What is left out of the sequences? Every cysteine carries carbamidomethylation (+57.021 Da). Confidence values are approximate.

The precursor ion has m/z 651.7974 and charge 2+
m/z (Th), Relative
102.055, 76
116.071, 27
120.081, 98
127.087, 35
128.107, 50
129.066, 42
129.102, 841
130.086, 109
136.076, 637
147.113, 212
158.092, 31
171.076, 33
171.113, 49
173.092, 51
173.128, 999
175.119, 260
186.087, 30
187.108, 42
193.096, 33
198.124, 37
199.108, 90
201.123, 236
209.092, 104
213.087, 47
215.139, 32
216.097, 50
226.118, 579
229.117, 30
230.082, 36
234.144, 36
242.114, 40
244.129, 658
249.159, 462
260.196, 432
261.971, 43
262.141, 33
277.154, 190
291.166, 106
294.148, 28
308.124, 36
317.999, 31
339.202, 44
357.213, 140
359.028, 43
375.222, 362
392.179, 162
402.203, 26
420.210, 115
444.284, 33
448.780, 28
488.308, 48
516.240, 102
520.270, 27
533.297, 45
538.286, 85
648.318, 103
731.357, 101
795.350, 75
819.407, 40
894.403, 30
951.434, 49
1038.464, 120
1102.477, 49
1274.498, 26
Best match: SISGYM(ox)DLEGSK
Certainty: 0.99
Not ruled out: none
Calculated mass: 1301.5809 Da | Error: -0.5 ppm | Intensity explained: 43% | Bonds covered: 8 of 11 | Protein match: Carboxypeptidase (PTTT1_LOCUS52759, A0A8J9SG90) | Residues: 6-17 | Taxon: Phaeodactylum tricornutum
Peak annotations: [(102.06, "immonium E"), (129.10, "y1-18"), (130.09, "y1-17"), (136.08, "immonium Y"), (147.11, "y1"), (173.13, "a2"), (201.12, "b2"), (234.14, "y2"), (291.17, "y3"), (308.12, "internal-SGY"), (402.20, "y4-18"), (420.21, "y4"), (533.30, "y5"), (648.32, "y6"), (731.36, "y7-64"), (795.35, "y7"), (1102.48, "y10")]

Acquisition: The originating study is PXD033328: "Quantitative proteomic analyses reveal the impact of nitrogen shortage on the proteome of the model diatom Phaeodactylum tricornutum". The sample material stems from Phaeodactylum tricornutum. Experimental condition: strain: Pt1 CCMP2561; material: cells; time: 7 days. The protein sample was treated with trypsin for digestion. Fragment spectra were generated by HCD and measured on Q Exactive HF.